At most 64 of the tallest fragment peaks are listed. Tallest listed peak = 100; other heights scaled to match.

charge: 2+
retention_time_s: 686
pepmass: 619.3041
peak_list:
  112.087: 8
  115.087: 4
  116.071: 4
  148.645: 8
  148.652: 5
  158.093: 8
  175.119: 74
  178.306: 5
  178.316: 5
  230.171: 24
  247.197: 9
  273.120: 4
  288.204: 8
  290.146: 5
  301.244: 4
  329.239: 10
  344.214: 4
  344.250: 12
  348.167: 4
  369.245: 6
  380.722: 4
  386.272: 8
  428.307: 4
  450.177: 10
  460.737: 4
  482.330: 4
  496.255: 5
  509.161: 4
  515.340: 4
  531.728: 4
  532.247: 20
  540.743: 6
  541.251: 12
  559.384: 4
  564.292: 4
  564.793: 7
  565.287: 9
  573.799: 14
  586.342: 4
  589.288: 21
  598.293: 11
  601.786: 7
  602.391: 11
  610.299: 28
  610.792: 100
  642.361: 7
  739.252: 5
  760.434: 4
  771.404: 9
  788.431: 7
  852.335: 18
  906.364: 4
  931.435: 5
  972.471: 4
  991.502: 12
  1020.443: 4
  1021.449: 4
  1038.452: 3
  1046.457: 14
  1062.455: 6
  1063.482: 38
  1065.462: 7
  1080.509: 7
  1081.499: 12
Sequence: (tmt)-RLC(cam)EC(cam)DR, secure
Modified residues: a TMT 6/10/11-plex tag on the N-terminus, carbamidomethylation on C3 and carbamidomethylation on C5 | Formula: C45[13C]4H85N16[15N]O16S2 | Calculated mass: 1236.5906 Da | Error: +2.4 ppm | Intensity explained: 58% | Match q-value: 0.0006 | Source protein: Glyoxylate/hydroxypyruvate reductase A HPR2 (HPR2, Q9CA90) | Precursor neutral mass: 1236.594 Da | Residues whose order the peaks leave open: C3-E4
What each peak is:
R-NH3 immonium 112.09
y1-NH3 158.09
y1 175.12
whole tag 230.17
y2-NH3 273.12
y2 290.15
b1 386.27
y3 450.18
b2-NH3 482.33
b6++ 532.25
parent-H2O++ 610.30
parent-NH3++ 610.79
b3-NH3 642.36
y5 739.25
a4 760.43
b4-NH3 771.40
b4 788.43
y6 852.34
b5-NH3 931.44
b6-NH3 1046.46
b6 1063.48

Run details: Organism: Arabidopsis thaliana. Sample conditions: strain: Col-4; material: seedlings; genotype: wild type; medium: half-strength Murashige and Skoog, 1% sucrose, agar; fraction: 5. enzyme=trypsin. Setup: Orbitrap Fusion Lumos, HCD.